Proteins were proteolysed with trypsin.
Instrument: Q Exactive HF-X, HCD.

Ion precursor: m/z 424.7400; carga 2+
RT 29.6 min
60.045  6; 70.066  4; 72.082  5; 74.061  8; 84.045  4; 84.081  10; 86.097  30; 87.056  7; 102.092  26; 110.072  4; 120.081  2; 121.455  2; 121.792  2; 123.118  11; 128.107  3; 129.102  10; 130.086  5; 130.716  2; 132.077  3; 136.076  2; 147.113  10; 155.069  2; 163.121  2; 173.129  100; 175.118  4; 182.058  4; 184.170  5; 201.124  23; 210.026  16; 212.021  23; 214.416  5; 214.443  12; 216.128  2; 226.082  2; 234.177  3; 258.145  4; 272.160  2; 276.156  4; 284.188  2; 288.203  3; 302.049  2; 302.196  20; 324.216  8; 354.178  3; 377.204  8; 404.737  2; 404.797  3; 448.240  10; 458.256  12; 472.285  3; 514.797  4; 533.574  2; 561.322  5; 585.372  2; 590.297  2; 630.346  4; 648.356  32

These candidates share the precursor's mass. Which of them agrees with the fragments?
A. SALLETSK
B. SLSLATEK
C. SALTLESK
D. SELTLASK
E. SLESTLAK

B

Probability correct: 99%
Fragment ions: y_1 at 147.113, y_2 at 276.156, y_3 at 377.204, y_4 at 448.240, y_5 at 561.322, y_6 at 648.356, b_2 at 201.124, y_1-H2O at 129.102, y_1-NH3 at 130.086, y_2-H2O at 258.145, y_5-H2O++ at 272.160, y_6-H2O at 630.346, a_1 at 60.045, a_2 at 173.129, imm. T at 74.061, imm. E-H2O at 84.045, imm. K-NH3 at 84.081, imm. L/I at 86.097